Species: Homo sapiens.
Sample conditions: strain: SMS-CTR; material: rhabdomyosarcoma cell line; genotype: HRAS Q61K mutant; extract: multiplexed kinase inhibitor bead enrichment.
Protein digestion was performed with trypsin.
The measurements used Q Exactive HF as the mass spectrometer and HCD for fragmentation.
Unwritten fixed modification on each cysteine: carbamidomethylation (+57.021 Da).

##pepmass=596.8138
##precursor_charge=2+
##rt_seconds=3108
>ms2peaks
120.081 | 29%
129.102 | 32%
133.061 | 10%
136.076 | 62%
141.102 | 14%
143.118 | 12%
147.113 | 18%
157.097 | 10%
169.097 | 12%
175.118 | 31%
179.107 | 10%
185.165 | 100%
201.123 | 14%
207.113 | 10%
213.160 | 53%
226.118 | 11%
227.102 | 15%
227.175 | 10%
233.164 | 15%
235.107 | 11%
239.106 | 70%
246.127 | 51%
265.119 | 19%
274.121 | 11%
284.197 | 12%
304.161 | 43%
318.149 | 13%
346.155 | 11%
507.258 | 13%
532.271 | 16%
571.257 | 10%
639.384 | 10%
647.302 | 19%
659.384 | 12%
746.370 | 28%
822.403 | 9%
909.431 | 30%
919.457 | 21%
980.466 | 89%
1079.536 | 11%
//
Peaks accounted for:
y1 +R	175.12
y2 +E	304.16
y4 +LD	532.27
y5 +D	647.30
y6 +V	746.37
y7 +Y	909.43
y8 +A	980.47
y9 +V	1079.54
b2 +LV	213.16
b3 +A	284.20
a2	185.17
internal AY-CO	207.11
internal AY	235.11
immonium Y	136.08
Candidates, best first: {"LVAYVDLDER": "99%"}
Elemental formula: C53H85N13O18
Calculated monoisotopic mass: 1191.6136 Da
Precursor error: -0.4 ppm
From protein: Heterogeneous nuclear ribonucleoprotein R (HNRNPR, O43390)
Position in protein: 54-63
Species: Homo sapiens
Stretches of unproven order: L7-D8